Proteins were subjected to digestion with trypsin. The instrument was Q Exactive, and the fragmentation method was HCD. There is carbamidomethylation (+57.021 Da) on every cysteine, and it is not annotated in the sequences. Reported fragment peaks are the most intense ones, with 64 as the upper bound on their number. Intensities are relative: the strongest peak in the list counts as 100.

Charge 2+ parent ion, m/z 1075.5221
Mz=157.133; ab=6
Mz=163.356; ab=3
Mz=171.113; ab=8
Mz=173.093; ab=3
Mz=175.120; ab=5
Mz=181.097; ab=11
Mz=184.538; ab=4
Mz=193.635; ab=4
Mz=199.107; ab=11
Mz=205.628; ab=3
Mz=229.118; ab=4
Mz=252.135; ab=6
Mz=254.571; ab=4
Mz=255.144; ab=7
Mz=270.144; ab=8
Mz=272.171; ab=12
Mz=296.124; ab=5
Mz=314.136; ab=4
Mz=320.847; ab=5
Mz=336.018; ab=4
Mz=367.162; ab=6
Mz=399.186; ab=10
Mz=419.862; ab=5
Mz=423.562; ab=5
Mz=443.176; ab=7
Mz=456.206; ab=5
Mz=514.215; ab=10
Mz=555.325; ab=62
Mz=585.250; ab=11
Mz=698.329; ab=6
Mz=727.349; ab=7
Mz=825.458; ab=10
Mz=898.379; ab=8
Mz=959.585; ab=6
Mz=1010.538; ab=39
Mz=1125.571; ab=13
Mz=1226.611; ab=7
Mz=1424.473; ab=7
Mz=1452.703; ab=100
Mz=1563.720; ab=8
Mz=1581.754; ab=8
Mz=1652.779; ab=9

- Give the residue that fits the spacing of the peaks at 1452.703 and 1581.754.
  Observed difference: 129.051. Matching residue: glutamate (E). Residue mass: 129.043.

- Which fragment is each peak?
  175.120 -> y1 +R, 272.171 -> y2 +P, 555.325 -> y5 +PSV, 825.458 -> y8 +GNV, 1010.538 -> y10 +GQ, 1125.571 -> y11 +D, 1226.611 -> y12 +T, 1452.703 -> y14 +PE, 1581.754 -> y15 +E, 1652.779 -> y16 +A, 698.329 -> b7, 255.144 -> y2-17, 1563.720 -> y15-18, 157.133 -> a2, 171.113 -> int(PT-28), 173.093 -> int(TA), 181.097 -> int(PT-18), 199.107 -> int(PT), 229.118 -> int(ID), 252.135 -> int(PTA-18), 270.144 -> int(PTA), 296.124 -> int(DPT-18), 314.136 -> int(DPT), 399.186 -> int(PTAE), 443.176 -> int(PETD)

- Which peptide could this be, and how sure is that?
  AIDPTAEPETDGQGNVPSVPR 99%

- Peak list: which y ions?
  y1, y2, y5, y8, y10, y11, y12, y14, y15 and y16.

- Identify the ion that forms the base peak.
  Ion y14 is the peak at m/z 1452.703: the last 14 residues (PETDGQGNVPSVPR), charge 1+.

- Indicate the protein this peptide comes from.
  peptidylprolyl isomerase (MMYC01_204317, A0A175W8W5), residues 37 to 57.

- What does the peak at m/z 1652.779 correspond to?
  Identity of m/z 1652.779: y16 - the last 16 residues (AEPETDGQGNVPSVPR), charge 1+.